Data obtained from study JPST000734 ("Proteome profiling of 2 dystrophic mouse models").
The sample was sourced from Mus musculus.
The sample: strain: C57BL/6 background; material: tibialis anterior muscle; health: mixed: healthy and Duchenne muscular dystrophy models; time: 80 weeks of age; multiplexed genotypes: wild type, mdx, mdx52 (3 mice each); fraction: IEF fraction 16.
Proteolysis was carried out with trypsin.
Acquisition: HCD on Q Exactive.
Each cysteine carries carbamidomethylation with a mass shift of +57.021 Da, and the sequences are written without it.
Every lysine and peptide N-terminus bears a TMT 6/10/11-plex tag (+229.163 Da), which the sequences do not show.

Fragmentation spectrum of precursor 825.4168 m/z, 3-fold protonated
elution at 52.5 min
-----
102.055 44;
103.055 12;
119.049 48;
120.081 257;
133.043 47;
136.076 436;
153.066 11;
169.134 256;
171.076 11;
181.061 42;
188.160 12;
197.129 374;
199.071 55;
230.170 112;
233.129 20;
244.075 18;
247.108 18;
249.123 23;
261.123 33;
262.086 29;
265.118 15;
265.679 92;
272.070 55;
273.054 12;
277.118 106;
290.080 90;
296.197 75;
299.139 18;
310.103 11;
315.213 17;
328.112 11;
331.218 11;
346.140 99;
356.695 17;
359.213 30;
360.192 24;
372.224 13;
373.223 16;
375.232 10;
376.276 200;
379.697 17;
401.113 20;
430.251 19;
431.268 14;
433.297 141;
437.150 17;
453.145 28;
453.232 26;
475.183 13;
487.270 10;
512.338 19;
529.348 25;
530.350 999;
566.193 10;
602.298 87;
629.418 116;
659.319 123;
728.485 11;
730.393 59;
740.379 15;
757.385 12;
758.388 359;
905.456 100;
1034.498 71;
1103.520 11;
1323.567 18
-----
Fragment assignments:
* 376.276 = y(1)
* 433.297 = y(2)
* 530.350 = y(3)
* 265.679 = y(3) 2+
* 629.418 = y(4)
* 315.213 = y(4) 2+
* 728.485 = y(5)
* 359.213 = b(1)
* 430.251 = b(2)
* 487.270 = b(3)
* 602.298 = b(4)
* 659.319 = b(5)
* 758.388 = b(6)
* 905.456 = b(7)
* 1034.498 = b(8)
* 1323.567 = b(10)
* 512.338 = y(3)-H2O
* 740.379 = b(6)-H2O
* 331.218 = a(1)
* 730.393 = a(6)
* 169.134 = internal-PV-CO
* 197.129 = internal-PV
* 233.129 = internal-YP-CO
* 249.123 = internal-FE-CO
* 261.123 = internal-YP
* 262.086 = internal-EC-CO
* 272.070 = internal-EC-H2O
* 277.118 = internal-FE
* 290.080 = internal-EC
* 296.197 = internal-PVV
* 360.192 = internal-YPV
* 437.150 = internal-FEC
* 453.145 = internal-CEY
* 566.193 = internal-FECE
* 102.055 = imm E
* 120.081 = imm F
* 133.043 = imm C(cam)
* 136.076 = imm Y
* 230.170 = intact tag
Shortlist:
  EAGDGVFECEYYPVVPGK	99%
PTMs: only the fixed ones
Calculated mass: 2473.2241 Da
Share of listed intensity explained: 89%
Bonds covered: 14 of 17
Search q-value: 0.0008
Organism: Mus musculus
Order taken from the database: C9-E10, Y11-P13